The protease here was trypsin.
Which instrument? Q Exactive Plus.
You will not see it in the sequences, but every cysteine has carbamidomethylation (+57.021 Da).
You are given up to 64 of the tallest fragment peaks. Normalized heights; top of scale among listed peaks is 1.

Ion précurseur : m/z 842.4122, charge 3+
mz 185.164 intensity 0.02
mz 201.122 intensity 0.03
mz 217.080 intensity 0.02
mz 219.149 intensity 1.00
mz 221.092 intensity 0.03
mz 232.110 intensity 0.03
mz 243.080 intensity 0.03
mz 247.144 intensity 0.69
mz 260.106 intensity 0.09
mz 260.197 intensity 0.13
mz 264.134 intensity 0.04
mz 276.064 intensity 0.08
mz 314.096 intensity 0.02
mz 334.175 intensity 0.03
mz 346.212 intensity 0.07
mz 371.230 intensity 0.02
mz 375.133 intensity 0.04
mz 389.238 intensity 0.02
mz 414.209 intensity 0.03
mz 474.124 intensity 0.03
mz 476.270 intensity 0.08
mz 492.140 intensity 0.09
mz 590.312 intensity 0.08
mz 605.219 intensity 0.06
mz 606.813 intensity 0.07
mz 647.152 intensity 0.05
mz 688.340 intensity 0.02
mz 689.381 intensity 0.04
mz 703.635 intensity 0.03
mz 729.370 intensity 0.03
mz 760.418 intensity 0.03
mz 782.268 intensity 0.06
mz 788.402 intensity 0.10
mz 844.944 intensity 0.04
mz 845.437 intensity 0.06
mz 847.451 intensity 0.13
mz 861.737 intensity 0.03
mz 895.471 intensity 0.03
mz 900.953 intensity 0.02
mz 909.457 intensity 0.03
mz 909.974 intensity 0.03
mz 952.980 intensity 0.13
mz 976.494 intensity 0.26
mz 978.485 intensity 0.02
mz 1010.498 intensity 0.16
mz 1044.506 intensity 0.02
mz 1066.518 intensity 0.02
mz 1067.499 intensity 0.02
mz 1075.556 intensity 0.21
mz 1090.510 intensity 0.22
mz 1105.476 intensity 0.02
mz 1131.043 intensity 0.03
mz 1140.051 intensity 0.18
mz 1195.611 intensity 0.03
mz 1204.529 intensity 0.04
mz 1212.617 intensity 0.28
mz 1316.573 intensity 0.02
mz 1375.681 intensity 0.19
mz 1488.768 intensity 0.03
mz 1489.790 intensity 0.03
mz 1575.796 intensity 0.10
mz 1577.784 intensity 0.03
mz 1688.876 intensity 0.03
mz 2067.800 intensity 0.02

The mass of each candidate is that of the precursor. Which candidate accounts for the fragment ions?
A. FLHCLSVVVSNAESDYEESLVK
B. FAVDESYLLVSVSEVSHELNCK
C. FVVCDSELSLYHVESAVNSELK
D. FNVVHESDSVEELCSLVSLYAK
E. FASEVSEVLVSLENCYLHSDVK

C, which is FVVCDSELSLYHVESAVNSELK.

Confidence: 99%
Ions assigned:
y(2): 260.20
y(3): 389.24
y(4): 476.27
y(5): 590.31
y(6): 689.38
y(7): 760.42
y(8): 847.45
y(9): 976.49
y(10): 1075.56
y(11): 1212.62
y(11) 2+: 606.81
y(12): 1375.68
y(12) 2+: 688.34
y(13): 1488.77
y(14): 1575.80
y(14) 2+: 788.40
y(15): 1688.88
y(15) 2+: 844.94
y(16) 2+: 909.46
y(17) 2+: 952.98
y(18) 2+: 1010.50
y(19) 2+: 1090.51
y(20) 2+: 1140.05
b(2): 247.14
b(3): 346.21
y(3)-H2O: 371.23
y(16)-NH3 2+: 900.95
y(20)-H2O 2+: 1131.04
a(2): 219.15
int. LS: 201.12
int. SE: 217.08
int. VC-CO: 232.11
int. VC: 260.11
int. CD: 276.06
int. VCD: 375.13
int. CDSE: 492.14